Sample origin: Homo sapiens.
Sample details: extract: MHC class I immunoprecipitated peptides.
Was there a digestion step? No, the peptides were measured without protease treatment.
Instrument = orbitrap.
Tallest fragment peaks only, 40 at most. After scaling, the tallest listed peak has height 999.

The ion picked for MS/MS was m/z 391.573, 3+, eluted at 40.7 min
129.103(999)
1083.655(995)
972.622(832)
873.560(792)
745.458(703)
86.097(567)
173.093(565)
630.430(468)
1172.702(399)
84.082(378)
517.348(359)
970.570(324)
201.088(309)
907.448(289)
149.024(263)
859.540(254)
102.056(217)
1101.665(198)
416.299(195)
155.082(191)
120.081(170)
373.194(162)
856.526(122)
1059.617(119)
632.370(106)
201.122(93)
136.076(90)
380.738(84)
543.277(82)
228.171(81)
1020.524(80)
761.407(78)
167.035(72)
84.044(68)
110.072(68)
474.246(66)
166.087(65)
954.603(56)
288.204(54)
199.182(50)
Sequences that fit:
1. AEVKDLTKRI - very strong, 99%
PTMs: none
Formula: C51H93N15O16
Intensity explained: 67%
Bond coverage: 8 of 9
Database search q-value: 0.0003
Neutral mass: 1171.697 Da
Peak annotations: y2+ (288.204); y3+ (416.299); y4+ (517.348); y5+ (630.430); y6+ (745.458); y7+ (873.560); y8+ (972.622); y9+ (1101.665); b2+ (201.088); b5+ (543.277); y7-NH3+ (856.526); y9-H2O+ (1083.655); a2+ (173.093); prec+ (1172.702); int(VK) (228.171); imm(E-H2O) (84.044); imm(K-NH3) (84.082); imm(L/I) (86.097); imm(E) (102.056)